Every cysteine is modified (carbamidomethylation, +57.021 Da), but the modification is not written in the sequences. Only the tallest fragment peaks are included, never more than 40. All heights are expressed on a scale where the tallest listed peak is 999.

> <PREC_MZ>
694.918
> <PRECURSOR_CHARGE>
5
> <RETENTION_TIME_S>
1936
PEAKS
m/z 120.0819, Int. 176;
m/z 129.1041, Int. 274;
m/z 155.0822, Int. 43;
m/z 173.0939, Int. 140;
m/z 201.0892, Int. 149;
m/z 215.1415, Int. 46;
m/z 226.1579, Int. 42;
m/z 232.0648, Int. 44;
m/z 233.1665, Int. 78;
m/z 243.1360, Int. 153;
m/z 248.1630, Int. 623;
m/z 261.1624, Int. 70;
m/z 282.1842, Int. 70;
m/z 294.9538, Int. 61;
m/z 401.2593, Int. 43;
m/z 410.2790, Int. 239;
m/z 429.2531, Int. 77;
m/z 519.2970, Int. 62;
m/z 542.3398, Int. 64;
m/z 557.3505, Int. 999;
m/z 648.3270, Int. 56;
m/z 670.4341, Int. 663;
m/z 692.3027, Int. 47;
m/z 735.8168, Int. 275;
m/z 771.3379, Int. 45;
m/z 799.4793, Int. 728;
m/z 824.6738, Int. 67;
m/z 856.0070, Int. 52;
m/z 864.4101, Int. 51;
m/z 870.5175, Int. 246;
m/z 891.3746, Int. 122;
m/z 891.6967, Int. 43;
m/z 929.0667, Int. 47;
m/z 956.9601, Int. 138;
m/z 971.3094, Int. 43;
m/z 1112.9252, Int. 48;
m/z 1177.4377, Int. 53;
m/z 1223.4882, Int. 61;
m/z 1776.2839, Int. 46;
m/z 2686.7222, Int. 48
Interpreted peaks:
120.0819  Imm-F
129.1041  y1-H2O
173.0939  y3-H2O++
201.0892  int EA
215.1415  int LE-CO
226.1579  b2
233.1665  int LF-CO
243.1360  int LE
248.1630  y2
261.1624  int LF
282.1842  int PAL
410.2790  b4
429.2531  int PALF
519.2970  y4
542.3398  int PALFL
557.3505  b5
648.3270  y5
670.4341  b6
692.3027  y12++
735.8168  y13++
771.3379  y14++
799.4793  b7
824.6738  y23+++
864.4101  y7
870.5175  b8
891.3746  y25+++
Suggested sequence: KPALFLEAESNTSHSDDSASSSSEESEERDTK, highly likely
Calculated monoisotopic mass: 3469.5241 Da; Explained intensity: 88%; Organism: Homo sapiens; Measured neutral mass: 3469.554 Da; Order taken from the database: K1-P2, A3-L4, S10-S18, S21-E25, S26-E27, R29-D30, T31-K32

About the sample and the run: In terms of species, the sample is from Homo sapiens. Protease: trypsin. The peptide ions were fragmented by HCD.